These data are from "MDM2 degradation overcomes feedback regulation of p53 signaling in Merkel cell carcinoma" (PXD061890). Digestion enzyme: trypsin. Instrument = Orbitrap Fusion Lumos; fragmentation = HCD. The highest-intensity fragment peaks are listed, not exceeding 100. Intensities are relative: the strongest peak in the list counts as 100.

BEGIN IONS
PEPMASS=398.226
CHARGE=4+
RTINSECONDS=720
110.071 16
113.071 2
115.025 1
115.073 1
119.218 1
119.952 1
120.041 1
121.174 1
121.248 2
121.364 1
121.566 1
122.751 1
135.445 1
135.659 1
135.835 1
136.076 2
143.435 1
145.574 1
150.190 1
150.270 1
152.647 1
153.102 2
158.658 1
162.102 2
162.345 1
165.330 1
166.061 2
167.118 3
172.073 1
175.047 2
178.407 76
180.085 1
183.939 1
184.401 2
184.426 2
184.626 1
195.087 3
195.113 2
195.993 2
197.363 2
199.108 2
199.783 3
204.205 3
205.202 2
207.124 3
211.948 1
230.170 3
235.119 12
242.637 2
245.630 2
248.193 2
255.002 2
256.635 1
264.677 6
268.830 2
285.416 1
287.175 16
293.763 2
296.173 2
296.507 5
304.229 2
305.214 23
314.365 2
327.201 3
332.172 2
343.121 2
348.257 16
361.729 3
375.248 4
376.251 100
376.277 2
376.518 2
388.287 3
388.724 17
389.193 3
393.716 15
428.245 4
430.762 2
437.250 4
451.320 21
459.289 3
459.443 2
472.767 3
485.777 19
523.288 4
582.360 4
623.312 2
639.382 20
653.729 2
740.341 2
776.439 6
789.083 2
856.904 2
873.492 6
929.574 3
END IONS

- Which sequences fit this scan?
  (+304.21)-AM(+15.99)PPPHGMK(+304.21)
Confidence: near certain, 98%

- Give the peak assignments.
  y1 451.32
y2 582.36
y3 639.38
y4 776.44
y4 2+ 388.72
y5 873.49
y5 2+ 437.25
y6 2+ 485.78
b1 376.25
b2 523.29
b2-CH4SO 459.29
a1 348.26
internal PP-CO 167.12
internal HG 195.09
internal PP 195.11
internal PH-CO 207.12
internal PH 235.12
internal PPH 332.17
internal PPHG 389.19
Imm-H 110.07
cleaved tag 305.21

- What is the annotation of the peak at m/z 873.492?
  You are looking at y5 at m/z 873.492, which corresponds to the last 5 residues (PHGMK), charge 1+.

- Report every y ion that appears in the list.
  y1, y2, y3, y4, y5 and y6.

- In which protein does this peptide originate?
  SR-related and CTD-associated factor 4 (SCAF4, O95104), residues 898 to 906.